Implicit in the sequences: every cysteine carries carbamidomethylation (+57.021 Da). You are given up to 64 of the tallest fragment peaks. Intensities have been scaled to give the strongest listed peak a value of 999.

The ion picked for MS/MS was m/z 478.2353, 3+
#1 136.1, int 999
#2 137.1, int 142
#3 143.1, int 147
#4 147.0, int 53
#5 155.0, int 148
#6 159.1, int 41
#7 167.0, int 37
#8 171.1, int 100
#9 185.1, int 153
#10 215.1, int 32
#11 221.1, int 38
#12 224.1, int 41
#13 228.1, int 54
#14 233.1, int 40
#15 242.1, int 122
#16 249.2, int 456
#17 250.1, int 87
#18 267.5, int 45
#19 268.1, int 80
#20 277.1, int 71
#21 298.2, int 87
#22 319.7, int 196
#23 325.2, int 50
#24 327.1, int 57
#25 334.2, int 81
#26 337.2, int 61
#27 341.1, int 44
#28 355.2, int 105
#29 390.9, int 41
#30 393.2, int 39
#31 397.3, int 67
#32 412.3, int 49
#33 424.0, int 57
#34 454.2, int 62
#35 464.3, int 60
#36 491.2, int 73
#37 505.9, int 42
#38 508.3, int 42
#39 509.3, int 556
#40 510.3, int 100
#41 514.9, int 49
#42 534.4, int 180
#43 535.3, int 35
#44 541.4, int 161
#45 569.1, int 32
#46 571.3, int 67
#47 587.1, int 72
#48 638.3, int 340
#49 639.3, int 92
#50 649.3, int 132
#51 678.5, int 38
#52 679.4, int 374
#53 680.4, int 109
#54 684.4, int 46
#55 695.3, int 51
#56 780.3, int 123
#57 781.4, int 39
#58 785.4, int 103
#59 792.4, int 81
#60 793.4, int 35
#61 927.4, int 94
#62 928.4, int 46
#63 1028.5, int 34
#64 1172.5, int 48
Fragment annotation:
  136.1 Imm-Y
  185.1 y1
  233.1 a2
  268.1 y4²⁺
  298.2 y2
  325.2 y5²⁺
  327.1 b6²⁺
  390.9 y6²⁺
  397.3 y3
  464.3 y7²⁺
  514.9 y8²⁺
  534.4 y4
  535.3 y4 13C
  649.3 y5
  780.3 y6
  781.4 y6 13C
  927.4 y7
  928.4 y7 13C
  1028.5 y8
  1172.5 y10
Best match: YPGSTFMDHVLR(+10) (prob. 99%)
Mods: a heavy SILAC label on R12; Formula: C58[13C]6H95N13[15N]4O18S; Mass error: -0.3 ppm; Matched intensity: 34%; Bonds covered: 9 of 11; Source protein: ATP-citrate synthase (ACLY, P53396); Location: 692-703; Measured neutral mass: 1431.684 Da

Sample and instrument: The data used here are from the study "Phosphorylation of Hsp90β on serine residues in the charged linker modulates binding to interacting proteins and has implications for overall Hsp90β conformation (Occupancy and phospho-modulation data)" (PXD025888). The sample was prepared from Homo sapiens. Data acquired on Orbitrap Fusion. MS2 resolution: low (0.5 m/z tolerance).